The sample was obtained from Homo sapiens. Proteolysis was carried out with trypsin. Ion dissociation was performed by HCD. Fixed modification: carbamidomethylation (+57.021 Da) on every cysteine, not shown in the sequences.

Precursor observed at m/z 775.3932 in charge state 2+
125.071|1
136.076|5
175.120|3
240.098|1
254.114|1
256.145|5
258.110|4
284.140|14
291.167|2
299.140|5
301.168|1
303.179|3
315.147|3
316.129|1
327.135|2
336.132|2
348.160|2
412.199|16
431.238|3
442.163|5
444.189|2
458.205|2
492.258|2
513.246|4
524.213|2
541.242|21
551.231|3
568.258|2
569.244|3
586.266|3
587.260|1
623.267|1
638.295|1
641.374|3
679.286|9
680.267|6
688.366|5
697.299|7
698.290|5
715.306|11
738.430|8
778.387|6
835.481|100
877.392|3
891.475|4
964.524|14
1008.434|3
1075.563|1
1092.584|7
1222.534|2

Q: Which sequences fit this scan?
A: SSPWQQ(+0.98)PPPLQQR
Posterior probability: 0.99
Other candidates: none close

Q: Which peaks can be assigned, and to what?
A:
- 175.120: y1 +R
- 303.179: y2 +Q
- 431.238: y3 +Q
- 641.374: y5 +PL
- 738.430: y6 +P
- 835.481: y7 +P
- 964.524: y8 +Q(+0.98)
- 1092.584: y9 +Q
- 688.366: y11^2 +PW
- 458.205: b4
- 586.266: b5 +Q
- 715.306: b6 +Q(+0.98)
- 1075.563: y9-NH3
- 254.114: b3-H2O
- 568.258: b5-H2O
- 697.299: b6-H2O
- 256.145: int. PW-CO
- 258.110: int. QQ(+0.98)
- 284.140: int. PW
- 315.147: int. WQ
- 412.199: int. PWQ
- 444.189: int. WQQ(+0.98)
- 541.242: int. PWQQ(+0.98)
- 638.295: int. PWQQ(+0.98)P

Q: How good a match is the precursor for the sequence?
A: Calculation gives m/z 775.3915, hence an error of +2.2 ppm.

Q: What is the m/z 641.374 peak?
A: That peak, m/z 641.374, is y5: the last 5 residues (PLQQR), charge 1+.

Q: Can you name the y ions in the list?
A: y1, y2, y3, y5, y6, y7, y8, y9 and y11.